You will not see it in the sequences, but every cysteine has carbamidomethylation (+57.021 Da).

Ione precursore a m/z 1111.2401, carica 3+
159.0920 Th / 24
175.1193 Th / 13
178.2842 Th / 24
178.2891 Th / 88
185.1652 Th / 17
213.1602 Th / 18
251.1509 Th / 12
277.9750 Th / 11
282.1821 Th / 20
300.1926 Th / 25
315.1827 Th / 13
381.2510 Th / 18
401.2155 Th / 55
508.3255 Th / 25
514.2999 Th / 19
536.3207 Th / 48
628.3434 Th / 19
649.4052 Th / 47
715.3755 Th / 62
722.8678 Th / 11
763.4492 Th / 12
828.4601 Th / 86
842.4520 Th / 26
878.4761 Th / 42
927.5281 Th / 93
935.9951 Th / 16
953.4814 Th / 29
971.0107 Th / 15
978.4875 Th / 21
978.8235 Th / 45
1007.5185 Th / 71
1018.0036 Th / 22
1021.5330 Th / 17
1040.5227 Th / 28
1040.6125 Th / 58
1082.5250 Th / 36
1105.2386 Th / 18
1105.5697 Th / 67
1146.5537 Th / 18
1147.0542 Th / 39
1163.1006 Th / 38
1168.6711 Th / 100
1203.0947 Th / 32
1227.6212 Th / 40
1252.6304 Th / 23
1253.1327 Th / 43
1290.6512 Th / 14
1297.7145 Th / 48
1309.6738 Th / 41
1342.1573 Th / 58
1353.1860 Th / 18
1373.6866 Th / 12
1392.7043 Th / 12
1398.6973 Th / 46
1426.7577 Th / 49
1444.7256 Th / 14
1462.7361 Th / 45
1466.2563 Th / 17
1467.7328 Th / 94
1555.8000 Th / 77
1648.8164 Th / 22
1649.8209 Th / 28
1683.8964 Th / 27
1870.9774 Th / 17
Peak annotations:
m/z 175.1193: y1
m/z 401.2155: y3
m/z 514.2999: y4
m/z 628.3434: y5
m/z 715.3755: y6
m/z 828.4601: y7
m/z 927.5281: y8
m/z 1040.6125: y9
m/z 1168.6711: y11
m/z 1297.7145: y12
m/z 1426.7577: y13
m/z 1555.8000: y14
m/z 1683.8964: y15
m/z 842.4520: y15++
m/z 971.0107: y17++
m/z 1021.5330: y18++
m/z 1163.1006: y20++
m/z 1227.6212: y21++
m/z 1342.1573: y23++
m/z 1398.6973: y24++
m/z 1040.5227: y27+++
m/z 213.1602: b2
m/z 300.1926: b3
m/z 536.3207: b5
m/z 649.4052: b6
m/z 763.4492: b7
m/z 878.4761: b8
m/z 1007.5185: b9
m/z 1290.6512: b11
m/z 1462.7361: b13
m/z 1648.8164: b14
m/z 953.4814: b16++
m/z 1018.0036: b17++
m/z 1082.5250: b18++
m/z 1146.5537: b20++
m/z 1203.0947: b21++
m/z 1252.6304: b22++
m/z 1466.2563: b26++
m/z 282.1821: b3-H2O
m/z 381.2510: b4-H2O
m/z 1373.6866: b12-H2O
m/z 1444.7256: b13-H2O
m/z 722.8678: b13-H2O++
m/z 185.1652: a2
m/z 508.3255: a5
m/z 1105.2386: precursor-H2O+++
m/z 1105.5697: precursor-NH3+++
m/z 251.1509: int. HI
m/z 315.1827: int. WK
m/z 159.0920: imm. W
m/z 1147.0542: b20++ iso1
m/z 1253.1327: b22++ iso1
m/z 1649.8209: b14 iso1
First choice: LVSVHINDEPWTAWKEEEGALVISNLPER
Confidence: high, 99%
Elemental formula: C150H231N39O47
Calculated mass: 3330.6885 Da
Explained intensity: 83%
Bond coverage: 23 of 28
From protein: Aminopeptidase N (pepN, P04825)

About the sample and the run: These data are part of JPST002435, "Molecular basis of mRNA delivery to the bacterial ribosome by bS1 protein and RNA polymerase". Sampled organism(s): Escherichia coli. Recorded for this sample: fraction: peptide SEC fraction 6. Enzyme used for proteolysis: trypsin. MS instrument: Orbitrap Fusion Lumos | fragmentation: HCD.